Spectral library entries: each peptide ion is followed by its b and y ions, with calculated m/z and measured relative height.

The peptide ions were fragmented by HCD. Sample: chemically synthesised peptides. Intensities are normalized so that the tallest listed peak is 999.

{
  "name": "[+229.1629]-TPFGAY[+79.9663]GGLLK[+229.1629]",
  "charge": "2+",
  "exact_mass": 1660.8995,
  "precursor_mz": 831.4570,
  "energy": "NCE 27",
  "mz": [331.218,666.352,376.276,1331.696,575.339,1087.575,489.360,1286.638,716.487,632.361,703.398,959.516,1030.554,1173.554,1234.643,428.271,659.465,1003.449],
  "intensity": [999,450,430,430,200,150,100,90,60,40,40,40,30,30,30,20,20,20],
  "annotation": ["b1","y10++","y1","y10","b3","y8","y2","b10","y5","b4","b5","y6","y7","b9","y9","b2","y4","b7"]
}

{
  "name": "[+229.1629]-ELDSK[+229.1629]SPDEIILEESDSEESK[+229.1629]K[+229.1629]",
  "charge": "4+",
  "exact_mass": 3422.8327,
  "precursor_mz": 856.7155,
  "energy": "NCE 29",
  "mz": [665.866,583.345,786.930,730.388,587.324,946.513,843.472,1047.565,869.959,926.501,813.417,900.014,559.827,376.276,748.896,684.375,1130.086,475.308,964.535,410.786,359.213,1029.056,1738.911,983.043,1153.604,516.310,640.859,1367.742,472.297,1022.550,1165.683,1197.120,949.608,1173.602,1238.123,1496.784,1625.827,1016.862,733.534,820.566,1072.572,1280.710,539.829,984.855,1302.644,674.356,1078.651],
  "intensity": [999,699,649,609,529,529,519,450,440,320,260,260,250,220,220,200,200,190,190,180,150,150,140,120,120,110,110,110,90,90,80,80,70,70,70,70,70,60,50,50,50,50,40,40,40,30,30],
  "annotation": ["b8++","y6++","b10++","b9++","b3","y19+++","b11++","y14++","y11++","y12++","y10++","b12++","b6++","y1","y9++","y8++","b16++","y4++","b13++","y3++","b1","b14++","y11","y13++","y16++","b5++","y7++","y8","b2","y21+++","y6","y17++","y4","b17++","b18++","y9","y10","b21+++","y2","y3","b15++","y7","y5++","y20+++","b19++","b4","y5"]
}

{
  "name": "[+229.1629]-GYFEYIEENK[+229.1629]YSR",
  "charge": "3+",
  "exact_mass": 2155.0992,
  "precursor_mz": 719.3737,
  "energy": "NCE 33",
  "mz": [726.366,889.429,991.501,513.282,175.119,448.761,715.878,450.255,1154.600,1131.556,597.323,287.192,853.933,1025.558,935.465,947.985,425.214,577.804,634.346,780.399,866.453,1260.599,1267.684,391.740,896.515,262.151],
  "intensity": [999,689,569,529,450,430,400,250,250,240,210,200,200,130,120,110,70,70,70,70,70,70,70,60,60,40],
  "annotation": ["b4","b5","b12++","y6++","y1","y5++","y9++","b2","y7","b7","b3","b1","y11++","y6","y12++","b11++","y3","y7++","y8++","y10++","b10++","b8","y8","y4++","y5","y2"]
}

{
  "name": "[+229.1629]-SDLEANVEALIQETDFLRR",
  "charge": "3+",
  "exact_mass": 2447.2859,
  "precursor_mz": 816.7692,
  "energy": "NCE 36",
  "mz": [296.190,859.436,175.119,674.356,1158.584,745.393,432.229,1009.039,1087.547,958.504,681.380,1137.594,404.227,591.373,1271.668,887.976,545.313,1064.548,589.320,1177.632,317.202,532.778,645.862,936.490,952.497,1066.553,1384.752,1857.928,353.703,468.749,706.399,745.902,795.436,852.457,1290.716,1361.754,331.220,1490.796,444.304,1512.811,1641.853],
  "intensity": [999,619,360,330,270,260,250,200,200,180,170,170,160,150,150,120,100,90,80,60,50,50,50,50,50,50,50,50,40,30,30,30,30,30,30,30,20,20,10,10,10],
  "annotation": ["y4++","b6","y1","b4","b9","b5","b2","y17++","b8","b7","y11++","b18++","y6++","y4","b10","y15++","b3","y8","y9++","y9","b1","y8++","y10++","y7","y16++","y18++","b11","b15","y5++","y7++","y5","y12++","y13++","y14++","y10","y11","y2","y12","y3","b12","b13"]
}

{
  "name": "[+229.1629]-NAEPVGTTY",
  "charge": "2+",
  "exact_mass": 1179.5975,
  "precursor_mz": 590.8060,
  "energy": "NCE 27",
  "mz": [740.414,544.293,797.435,898.483,283.129,182.081,999.531,641.346,637.319,415.250,344.213,384.177],
  "intensity": [999,969,659,569,500,270,150,130,100,80,40,30],
  "annotation": ["b5","b3","b6","b7","y2","y1","b8","b4","y6","b2","b1","y3"]
}

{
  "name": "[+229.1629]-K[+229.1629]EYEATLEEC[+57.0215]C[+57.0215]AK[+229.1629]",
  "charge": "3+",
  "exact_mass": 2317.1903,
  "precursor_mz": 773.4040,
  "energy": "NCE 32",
  "mz": [767.374,590.834,711.898,776.419,647.376,376.276,607.344,447.313,504.792,540.310,896.417,1025.459,856.434,358.739,384.191,440.271,936.450,304.175,1138.543,1180.661,1079.614,971.968,587.428,1008.577,1239.591],
  "intensity": [999,793,793,595,507,396,389,349,325,317,293,278,166,159,135,95,87,79,63,63,55,48,40,32,32],
  "annotation": ["y4","b6++","b8++","b9++","b7++","y1","y3","y2","b4++","b5++","y5","y6","b10++","b2++","y4++","b3++","b11++","y3++","y7","b6","b5","b12++","b1","b4","y8"]
}

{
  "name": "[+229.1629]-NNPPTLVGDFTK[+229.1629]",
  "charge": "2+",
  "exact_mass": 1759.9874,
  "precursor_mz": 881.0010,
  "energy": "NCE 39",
  "mz": [458.256,624.392,344.213,796.440,1303.746,376.276,652.377,895.509,555.309,1206.693,477.323,866.493,965.562,1137.610,753.409,1008.593,739.419,709.398,1417.789,1109.640,603.850,1022.583],
  "intensity": [999,619,579,500,430,350,260,250,220,220,200,120,120,120,110,100,90,50,50,40,30,30],
  "annotation": ["b2","y3","b1","y5","y10","y1","y10++","y6","b3","y9","y2","b6","b7","b9","b5","y7","y4","y11++","y11","y8","y9++","b8"]
}

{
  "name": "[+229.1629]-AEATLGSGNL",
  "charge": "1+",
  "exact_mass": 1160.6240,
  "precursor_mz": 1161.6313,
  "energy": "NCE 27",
  "mz": [715.419,602.335,772.440,859.472,1030.537,501.287,430.250,916.494,301.207,560.304,661.352,447.220,732.389,861.431],
  "intensity": [999,709,470,460,440,410,370,250,130,50,50,30,30,30],
  "annotation": ["b5","b4","b6","b7","b9","b3","b2","b8","b1","y6","y7","y5","y8","y9"]
}

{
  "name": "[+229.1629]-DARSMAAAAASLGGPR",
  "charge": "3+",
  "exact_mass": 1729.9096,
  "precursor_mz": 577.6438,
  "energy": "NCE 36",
  "mz": [693.867,616.816,345.197,175.119,537.782,573.300,657.368,728.405,502.263,799.442,586.331,386.215,286.671,701.869,466.745,870.479,499.299,431.226,941.516,395.708,330.187,673.358,778.906,272.172,1159.589,329.193,416.234,1072.557,1003.519,1074.556,861.445,932.482,1145.594,1232.625],
  "intensity": [999,500,420,400,400,400,380,350,340,310,300,280,260,220,200,190,180,160,130,120,110,100,100,80,70,60,60,60,30,30,20,20,20,20],
  "annotation": ["y15++","b11++","b1","y1","b9++","b10++","y7","y8","b8++","y9","y6","y4","b3++","b13++","b7++","y10","y5","b6++","y11","b5++","b4++","b12++","b15++","y2","y13","y3","b2","y12","b8","b9","b6","b7","b10","b11"]
}

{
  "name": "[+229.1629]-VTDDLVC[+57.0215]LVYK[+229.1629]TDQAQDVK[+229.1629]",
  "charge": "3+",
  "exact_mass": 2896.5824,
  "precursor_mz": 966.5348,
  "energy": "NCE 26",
  "mz": [475.344,991.039,660.340,1212.130,376.276,545.313,917.525,329.239,872.493,1032.552,883.002,1119.632,1133.600,827.464,773.424,1285.183,1244.676,1177.146,933.540,1013.556,789.467,1145.607,590.371,1055.069,1090.587,718.430,876.998,745.933,1261.664,1653.921,430.286,1154.617,1490.858,1063.090,1407.739,1234.659],
  "intensity": [999,909,669,669,659,529,509,440,390,360,330,330,330,320,300,300,280,250,240,220,200,200,190,180,180,160,160,150,120,110,100,100,100,80,80,70],
  "annotation": ["y2","b13++","b4","b17++","y1","b3","y6","b1","b6","y7","b11++","y15++","y8","y10++","b5","y18++","b9","y16++","y12++","y13++","y5","b8","y3","b14++","b15++","y4","y11++","y9++","b18++","y10","b2","b16++","y9","y14++","b10","y17++"]
}

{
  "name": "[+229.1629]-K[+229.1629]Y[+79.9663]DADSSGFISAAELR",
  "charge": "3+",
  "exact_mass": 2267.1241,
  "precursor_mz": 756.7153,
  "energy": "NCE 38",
  "mz": [473.246,566.278,175.119,646.352,288.203,755.355,1137.590,681.821,759.436,1323.654,963.526,559.320,1050.558,811.897,508.765,609.794,945.485,1016.522,653.310,1047.513,488.283,482.267,417.246,890.932,906.504],
  "intensity": [999,859,689,430,410,380,320,210,210,180,160,130,130,110,100,90,90,90,80,80,70,60,50,50,50],
  "annotation": ["b3++","b5++","y1","y6","y2","b9++","y11","b8++","y7","y13","y9","y5","y10","b10++","b4++","b6++","b3","b4","b7++","b15++","y4","y9++","y3","b12++","y8"]
}